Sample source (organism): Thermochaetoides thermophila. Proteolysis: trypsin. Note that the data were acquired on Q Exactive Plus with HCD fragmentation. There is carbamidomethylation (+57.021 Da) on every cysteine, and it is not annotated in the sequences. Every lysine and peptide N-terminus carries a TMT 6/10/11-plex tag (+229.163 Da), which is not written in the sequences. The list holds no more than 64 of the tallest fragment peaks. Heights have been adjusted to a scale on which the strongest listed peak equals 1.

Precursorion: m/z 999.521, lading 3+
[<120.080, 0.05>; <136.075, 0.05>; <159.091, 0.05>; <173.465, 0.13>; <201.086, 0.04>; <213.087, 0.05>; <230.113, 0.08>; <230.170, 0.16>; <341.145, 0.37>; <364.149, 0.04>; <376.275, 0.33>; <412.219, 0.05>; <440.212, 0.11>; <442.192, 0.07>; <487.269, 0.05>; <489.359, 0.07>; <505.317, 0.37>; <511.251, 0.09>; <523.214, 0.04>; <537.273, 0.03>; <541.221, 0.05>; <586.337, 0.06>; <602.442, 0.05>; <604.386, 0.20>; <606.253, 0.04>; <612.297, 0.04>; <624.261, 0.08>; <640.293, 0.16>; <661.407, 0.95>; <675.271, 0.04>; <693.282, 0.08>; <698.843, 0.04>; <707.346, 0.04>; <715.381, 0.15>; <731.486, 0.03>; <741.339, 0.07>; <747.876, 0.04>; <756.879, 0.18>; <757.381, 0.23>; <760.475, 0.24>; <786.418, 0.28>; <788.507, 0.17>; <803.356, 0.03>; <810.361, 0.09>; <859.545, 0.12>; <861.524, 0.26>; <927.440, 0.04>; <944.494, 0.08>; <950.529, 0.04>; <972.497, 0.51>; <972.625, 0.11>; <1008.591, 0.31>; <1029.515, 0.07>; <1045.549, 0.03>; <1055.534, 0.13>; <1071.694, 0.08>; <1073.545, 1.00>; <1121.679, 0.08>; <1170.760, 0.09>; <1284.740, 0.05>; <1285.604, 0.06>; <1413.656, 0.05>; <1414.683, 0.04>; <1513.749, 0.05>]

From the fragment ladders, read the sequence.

Charge 3+ and m/z 999.521 put the neutral mass of the precursor at 2995.541 Da.

From a start of water plus a proton (19.018), the y ions read from the C-terminal end:
y1 376.275: +357.257 = K(+229.16)
y2 505.317: +129.042 = E
y3 604.386: +99.069 = V
y4 661.407: +57.021 = G
y5 760.475: +99.068 = V
y6 861.524: +101.049 = T
y7 1008.591: +147.067 = F
y8 1121.679: +113.088 = L/I
y9 1284.740: +163.061 = Y
Going from the last y ion to the whole peptide (MH+): 1711.81 = a stretch that the mass alone does not identify

We read the b series from the N-terminus, starting from a proton (1.007):
b2 487.269: +486.262 = perhaps A + W, or C(+57.02) + P, or E + Q, after taking off the terminal +229.16 (order unknown)
b3 586.337: +99.068 = V
b4 715.381: +129.044 = E
b5 786.418: +71.037 = A
b6 972.497: +186.079 = W
b7 1073.545: +101.048 = T

Between the cleavages of b 1073.545 and y 1284.740, by the precursor mass: 639.27 = a stretch that the mass alone does not identify

These steps get as far as {486.262}VEAWT{639.27}YLFTVGVEK, leaving the gaps open. Each L may be isoleucine.

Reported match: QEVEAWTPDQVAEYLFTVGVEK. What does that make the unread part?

Gap 486.262 -> [+229.1629]-QE (486.264)
Gap 639.27 -> PDQVAE (639.286)
The whole peptide comes to 2995.558 Da, against 2995.541 measured.

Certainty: very strong
Identified fragments: 120.080 Imm-F; 136.075 Imm-Y; 159.091 Imm-W; 201.086 EA internal; 213.087 PD internal; 230.170 whole tag; 341.145 PDQ internal; 364.149 AEY internal; 376.275 y1; 440.212 PDQV internal; 442.192 TPDQ internal; 487.269 b2; 505.317 y2; 511.251 PDQVA internal; 586.337 b3; 604.386 y3; 640.293 PDQVAE internal; 661.407 y4; 715.381 b4; 760.475 y5; 786.418 b5; 861.524 y6; 972.497 b6; 1008.591 y7; 1045.549 a7; 1055.534 b7-H2O; 1073.545 b7; 1121.679 y8; 1284.740 y9